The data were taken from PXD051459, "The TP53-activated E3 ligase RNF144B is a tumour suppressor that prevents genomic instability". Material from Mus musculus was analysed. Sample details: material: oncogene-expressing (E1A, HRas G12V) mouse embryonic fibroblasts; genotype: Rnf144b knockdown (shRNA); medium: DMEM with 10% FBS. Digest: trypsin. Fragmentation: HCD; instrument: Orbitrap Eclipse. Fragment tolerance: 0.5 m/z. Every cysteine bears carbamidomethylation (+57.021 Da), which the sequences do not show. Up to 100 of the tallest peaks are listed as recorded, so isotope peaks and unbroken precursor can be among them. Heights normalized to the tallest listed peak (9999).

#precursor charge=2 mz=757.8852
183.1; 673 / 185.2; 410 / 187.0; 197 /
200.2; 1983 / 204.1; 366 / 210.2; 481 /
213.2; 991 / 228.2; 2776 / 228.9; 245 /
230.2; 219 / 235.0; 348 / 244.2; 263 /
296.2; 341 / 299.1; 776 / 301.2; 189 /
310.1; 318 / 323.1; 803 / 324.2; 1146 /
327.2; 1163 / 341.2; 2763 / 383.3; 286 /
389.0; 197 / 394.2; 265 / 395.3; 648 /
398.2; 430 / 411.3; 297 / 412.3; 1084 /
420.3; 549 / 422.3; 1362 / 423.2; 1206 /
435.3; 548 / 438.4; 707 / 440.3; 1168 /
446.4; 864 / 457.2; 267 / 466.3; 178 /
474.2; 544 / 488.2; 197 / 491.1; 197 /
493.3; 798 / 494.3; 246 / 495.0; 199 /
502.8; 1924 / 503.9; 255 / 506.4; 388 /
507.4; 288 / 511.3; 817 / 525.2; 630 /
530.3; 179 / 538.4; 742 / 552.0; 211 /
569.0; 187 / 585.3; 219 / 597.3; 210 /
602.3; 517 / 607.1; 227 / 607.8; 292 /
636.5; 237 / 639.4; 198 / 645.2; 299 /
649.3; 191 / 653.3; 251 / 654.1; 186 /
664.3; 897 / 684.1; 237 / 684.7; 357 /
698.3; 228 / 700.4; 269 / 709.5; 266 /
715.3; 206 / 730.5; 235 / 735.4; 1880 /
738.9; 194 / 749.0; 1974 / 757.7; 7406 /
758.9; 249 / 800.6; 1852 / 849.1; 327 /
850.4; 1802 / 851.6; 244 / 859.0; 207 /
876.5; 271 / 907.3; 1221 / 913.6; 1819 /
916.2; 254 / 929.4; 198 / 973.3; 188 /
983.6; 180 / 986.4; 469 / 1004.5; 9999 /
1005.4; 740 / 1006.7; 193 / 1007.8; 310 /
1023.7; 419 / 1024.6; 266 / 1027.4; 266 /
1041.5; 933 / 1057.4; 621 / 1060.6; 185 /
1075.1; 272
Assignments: [(204.1, "y2 +GK"), (435.3, "y4 +CA"), (506.4, "y5 +A"), (664.3, "y7 +GT"), (735.4, "y8 +A"), (850.4, "y9 +N[+0.9840]"), (907.3, "y10 +G"), (1004.5, "y11 +P"), (502.8, "y11++"), (228.2, "b2 +QV"), (341.2, "b3 +L"), (440.3, "b4 +V"), (511.3, "b5 +A"), (986.4, "y11-H2O"), (1057.4, "y12-H2O"), (210.2, "b2-H2O"), (323.1, "b3-H2O"), (324.2, "b3-NH3"), (422.3, "b4-H2O"), (493.3, "b5-H2O"), (200.2, "a2"), (412.3, "a4"), (749.0, "parent-H2O++"), (1005.4, "y11 isotope")]
Possible peptides: {"QVLVAPGN[+0.9840]AGTACAGK": "fairly confident, 95%"}
PTMs: deamidation on N8; Chemical formula: C63H107N19O22S; Calculated mass: 1513.7559 Da; Share of listed intensity explained: 51%; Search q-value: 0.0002; Protein: Trifunctional purine biosynthetic protein adenosine-3 (Gart, Q64737); Position in protein: 29-44; Species: Mus musculus; Observed mass: 1513.756 Da; Residues whose order the peaks leave open: Q1-V2, G10-T11, C13-A14, G15-K16